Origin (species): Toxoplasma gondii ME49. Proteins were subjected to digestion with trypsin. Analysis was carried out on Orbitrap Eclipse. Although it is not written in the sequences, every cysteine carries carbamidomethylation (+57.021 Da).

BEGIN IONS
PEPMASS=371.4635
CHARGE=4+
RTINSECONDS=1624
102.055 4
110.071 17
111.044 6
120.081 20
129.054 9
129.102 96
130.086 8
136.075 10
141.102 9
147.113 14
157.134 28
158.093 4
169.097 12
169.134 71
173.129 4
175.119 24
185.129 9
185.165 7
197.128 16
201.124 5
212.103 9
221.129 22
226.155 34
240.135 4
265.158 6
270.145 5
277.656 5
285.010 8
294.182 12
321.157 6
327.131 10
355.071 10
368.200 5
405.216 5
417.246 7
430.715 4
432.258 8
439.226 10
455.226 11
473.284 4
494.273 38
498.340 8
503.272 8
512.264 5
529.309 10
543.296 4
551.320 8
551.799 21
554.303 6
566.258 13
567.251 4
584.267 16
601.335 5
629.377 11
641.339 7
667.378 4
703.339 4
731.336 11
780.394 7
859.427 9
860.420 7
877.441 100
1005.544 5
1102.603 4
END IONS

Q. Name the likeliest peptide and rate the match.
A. {"LAPVPKPNDKEFK": "99%"}

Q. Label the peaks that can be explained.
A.
Imm-E	102.055
Imm-F	120.081
y_1-H2O	129.102
y_1-NH3	130.086
y_1	147.113
a_2	157.134
b_2	185.129
y_2	294.182
int(PND)	327.131
y_9+++	368.200
y_3-H2O	405.216
y_7-NH3++	430.715
y_7++	439.226
int(KPND)	455.226
y_8-H2O++	494.273
y_8++	503.272
y_9-NH3++	543.296
y_4	551.320
y_9++	551.799
int(PNDKE)	584.267
y_10++	601.335
y_11-NH3++	641.339
int(PNDKEF)	731.336
y_6	780.394
y_7-H2O	859.427
y_7-NH3	860.420
y_7	877.441
y_8	1005.544
y_9	1102.603

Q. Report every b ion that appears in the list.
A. b2.

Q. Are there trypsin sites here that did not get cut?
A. 1, on the C-terminal side of K10.